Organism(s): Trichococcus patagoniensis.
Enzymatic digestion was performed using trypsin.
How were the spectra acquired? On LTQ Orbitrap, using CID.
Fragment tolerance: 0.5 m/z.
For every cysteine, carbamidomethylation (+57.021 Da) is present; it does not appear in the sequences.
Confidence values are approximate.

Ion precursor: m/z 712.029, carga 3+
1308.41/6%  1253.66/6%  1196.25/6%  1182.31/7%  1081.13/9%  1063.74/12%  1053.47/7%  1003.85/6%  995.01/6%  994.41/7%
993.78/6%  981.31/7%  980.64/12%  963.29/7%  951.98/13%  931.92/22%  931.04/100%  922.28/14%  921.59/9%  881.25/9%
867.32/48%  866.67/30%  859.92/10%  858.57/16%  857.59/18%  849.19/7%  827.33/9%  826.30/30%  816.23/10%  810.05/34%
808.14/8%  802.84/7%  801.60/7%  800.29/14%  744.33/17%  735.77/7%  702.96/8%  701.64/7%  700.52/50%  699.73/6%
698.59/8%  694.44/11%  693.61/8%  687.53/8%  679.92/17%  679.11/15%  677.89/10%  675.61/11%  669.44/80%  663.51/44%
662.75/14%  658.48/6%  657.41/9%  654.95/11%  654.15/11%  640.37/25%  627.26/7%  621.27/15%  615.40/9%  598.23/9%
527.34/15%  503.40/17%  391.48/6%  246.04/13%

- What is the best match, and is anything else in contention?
  CIKNMYAAENIWHSIRK
Estimated probability: 99%

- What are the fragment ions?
  931.04	y(15)^2+
867.32	y(14)^2+
810.05	y(13)^2+ or b(6)
826.30	y(6)
640.37	y(5)
503.40	y(4)
744.33	y(12)^2+
527.34	y(8)^2+
662.75	y(11)^2+
246.04	a(2)
654.95	b(11)^2+
816.23	b(13)^2+
859.92	b(14)^2+
598.23	b(10)^2+
881.25	b(7)
827.33	y(6) M+1
627.26	y(10)^2+
1053.47	y(8)
994.41	b(16)^2+
1182.31	y(9)
1308.41	b(11)
1253.66	y(10)